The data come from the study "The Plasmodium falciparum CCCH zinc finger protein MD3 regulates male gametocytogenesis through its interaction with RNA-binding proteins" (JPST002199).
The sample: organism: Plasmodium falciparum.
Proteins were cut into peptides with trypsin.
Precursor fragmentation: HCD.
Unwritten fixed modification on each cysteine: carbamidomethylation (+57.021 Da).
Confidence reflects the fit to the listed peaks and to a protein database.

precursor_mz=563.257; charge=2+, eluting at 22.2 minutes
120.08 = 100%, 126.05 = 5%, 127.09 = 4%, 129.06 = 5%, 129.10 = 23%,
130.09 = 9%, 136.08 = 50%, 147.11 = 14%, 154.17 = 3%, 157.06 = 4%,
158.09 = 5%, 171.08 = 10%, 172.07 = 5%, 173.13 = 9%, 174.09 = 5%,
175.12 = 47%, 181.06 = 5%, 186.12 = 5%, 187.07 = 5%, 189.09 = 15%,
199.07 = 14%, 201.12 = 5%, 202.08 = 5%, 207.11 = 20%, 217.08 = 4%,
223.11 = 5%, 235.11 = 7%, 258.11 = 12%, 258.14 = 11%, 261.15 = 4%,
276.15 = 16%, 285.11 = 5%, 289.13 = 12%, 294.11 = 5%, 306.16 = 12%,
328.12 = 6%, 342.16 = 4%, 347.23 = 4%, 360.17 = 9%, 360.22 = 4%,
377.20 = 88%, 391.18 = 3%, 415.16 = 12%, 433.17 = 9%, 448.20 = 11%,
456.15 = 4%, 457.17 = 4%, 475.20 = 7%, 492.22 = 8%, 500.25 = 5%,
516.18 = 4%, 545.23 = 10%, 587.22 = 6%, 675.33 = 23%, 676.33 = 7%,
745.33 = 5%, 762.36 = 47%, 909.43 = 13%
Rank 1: ESFSINGDEK
Posterior probability: 99%
Share of listed intensity explained: 48%
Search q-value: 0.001
Neutral mass: 1124.499 Da
Order taken from the database: E1-S2, I5-N6
Fragment annotation: imm(F) at 120.08, y7 at 762.36, y1-H2O at 129.10, y6 at 675.33, int SF-CO at 207.11, y2 at 276.15, a2 at 189.09, y1 at 147.11, b2-H2O at 199.07, y8 at 909.43, y4 at 448.20, y2-H2O at 258.14, int SI-CO at 173.13, y1-NH3 at 130.09, b4-H2O at 433.17, int SF at 235.11, int SI at 201.12, y7-NH3 at 745.33, int NG at 172.07, b2 at 217.08, y3 at 391.18